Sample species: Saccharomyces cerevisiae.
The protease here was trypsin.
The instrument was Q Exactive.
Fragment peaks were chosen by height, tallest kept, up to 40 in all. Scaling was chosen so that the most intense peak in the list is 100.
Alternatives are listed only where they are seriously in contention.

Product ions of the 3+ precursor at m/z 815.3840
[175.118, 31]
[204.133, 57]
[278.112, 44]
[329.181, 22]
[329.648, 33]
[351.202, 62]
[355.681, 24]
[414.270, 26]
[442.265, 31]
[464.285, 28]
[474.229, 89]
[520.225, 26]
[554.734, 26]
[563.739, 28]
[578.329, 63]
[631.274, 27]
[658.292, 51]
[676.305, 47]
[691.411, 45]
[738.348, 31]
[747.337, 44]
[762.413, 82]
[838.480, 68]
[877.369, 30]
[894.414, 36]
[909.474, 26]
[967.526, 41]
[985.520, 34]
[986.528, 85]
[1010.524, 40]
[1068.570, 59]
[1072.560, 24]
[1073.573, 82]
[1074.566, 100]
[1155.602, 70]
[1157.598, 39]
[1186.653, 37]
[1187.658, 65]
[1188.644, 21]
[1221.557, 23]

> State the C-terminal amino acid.
Lysine, i.e. K.

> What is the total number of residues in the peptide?
A total of 21 residues.

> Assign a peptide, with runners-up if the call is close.
KQEQSHEGDSYSTEFINLFGK 0.99

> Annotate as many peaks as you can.
204.133  y2
351.202  y3
464.285  y4
578.329  y5
691.411  y6
838.480  y7
967.526  y8
1068.570  y9
1155.602  y10
738.348  b6
520.225  b9^2+
563.739  b10^2+
877.369  b15^2+
554.734  b10-18^2+

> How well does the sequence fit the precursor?
The calculated value is m/z 815.3837, and the resulting error is +0.4 ppm.